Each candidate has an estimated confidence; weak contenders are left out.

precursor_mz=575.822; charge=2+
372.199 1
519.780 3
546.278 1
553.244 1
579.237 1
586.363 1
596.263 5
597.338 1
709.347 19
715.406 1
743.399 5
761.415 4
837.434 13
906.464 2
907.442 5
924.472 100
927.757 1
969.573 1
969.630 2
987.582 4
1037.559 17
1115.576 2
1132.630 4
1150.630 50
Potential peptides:
#1 LISKIREEY (confidence 60%)
#2 LLSKIREEY (confidence 40%)
These differ only by I and L, which have the same mass.
Identified fragments under the best match: {"579.237": "y4-17", "596.263": "y4", "709.347": "y5", "837.434": "y6", "906.464": "y7-18", "907.442": "y7-17", "924.472": "y7", "969.573": "b8", "1037.559": "y8", "1150.630": "p"}

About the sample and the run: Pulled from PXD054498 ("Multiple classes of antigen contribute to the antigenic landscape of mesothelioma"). Sample origin: Homo sapiens. Measurement was carried out with no protease digestion. Tandem mass spectra were obtained on Bruker Daltonics timsTOF series.